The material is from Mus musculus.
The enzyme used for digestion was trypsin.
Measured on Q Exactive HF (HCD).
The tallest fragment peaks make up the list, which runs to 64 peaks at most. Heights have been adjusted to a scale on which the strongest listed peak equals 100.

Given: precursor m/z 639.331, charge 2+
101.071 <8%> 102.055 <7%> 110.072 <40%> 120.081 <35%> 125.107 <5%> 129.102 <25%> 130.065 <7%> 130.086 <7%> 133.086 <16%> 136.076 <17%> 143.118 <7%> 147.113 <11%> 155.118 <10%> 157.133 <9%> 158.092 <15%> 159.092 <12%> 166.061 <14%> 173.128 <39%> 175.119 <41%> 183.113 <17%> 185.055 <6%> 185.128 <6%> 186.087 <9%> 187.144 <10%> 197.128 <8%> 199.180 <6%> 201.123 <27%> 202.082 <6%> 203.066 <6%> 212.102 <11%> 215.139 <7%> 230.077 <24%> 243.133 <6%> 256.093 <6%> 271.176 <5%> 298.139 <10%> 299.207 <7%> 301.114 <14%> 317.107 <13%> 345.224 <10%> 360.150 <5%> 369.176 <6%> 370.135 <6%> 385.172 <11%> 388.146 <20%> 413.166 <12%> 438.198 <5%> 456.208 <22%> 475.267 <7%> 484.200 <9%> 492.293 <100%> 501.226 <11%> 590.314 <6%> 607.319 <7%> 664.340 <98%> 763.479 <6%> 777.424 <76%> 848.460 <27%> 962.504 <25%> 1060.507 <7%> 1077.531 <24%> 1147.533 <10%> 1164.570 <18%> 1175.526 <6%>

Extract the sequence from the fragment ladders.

In neutral form, the 2+ precursor at m/z 639.331 has a mass of 1276.647 Da.

y series, read from the C-terminus, beginning at water plus a proton (19.018):
y1 175.119: +156.101 = R
y3 345.224: +170.105 = a gap (could be A + V, or G + L/I, in either order)
y4 492.293: +147.069 = F
y5 607.319: +115.026 = D
y6 664.340: +57.021 = G
y7 777.424: +113.084 = L/I
y8 848.460: +71.036 = A
y9 962.504: +114.044 = N
y10 1077.531: +115.027 = D
y11 1164.570: +87.039 = S
From the last y ion up to MH+: 113.08 = L/I

b ions, from the N-terminus, starting at a proton (1.007):
b2 201.123: +200.116 = a gap (could be L/I + S, or T + V, in either order)
b(n) 501.226: +300.103 = a gap (could be H + Y, or N + W, in either order)

Putting the steps together: LSDNALGDF<170.105>R. This is not a full sequence. Mass does not tell L from I, so L stands for either.

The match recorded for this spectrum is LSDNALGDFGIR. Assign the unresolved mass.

GI accounts for the 170.105 gap (calc. 170.106).
Total: 1276.641 Da calculated, 1276.647 Da from the precursor.

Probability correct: 90%
Annotation: {"120.08": "immonium F", "157.13": "AL-CO internal", "158.09": "y1-NH3", "173.13": "a2", "175.12": "y1", "183.11": "b2-H2O", "185.06": "SD-H2O internal", "185.13": "AL internal", "186.09": "NA internal", "201.12": "b2", "202.08": "DN-CO internal", "203.07": "SD internal", "230.08": "DN internal", "271.18": "y2-NH3", "298.14": "b3-H2O", "301.11": "DNA internal", "317.11": "SDN internal", "345.22": "y3", "388.15": "SDNA internal", "413.17": "b4-NH3", "475.27": "y4-NH3", "484.20": "b5-NH3", "492.29": "y4", "501.23": "b5", "607.32": "y5", "664.34": "y6", "777.42": "y7", "848.46": "y8", "962.50": "y9", "1060.51": "y10-NH3", "1077.53": "y10", "1147.53": "y11-NH3", "1164.57": "y11"}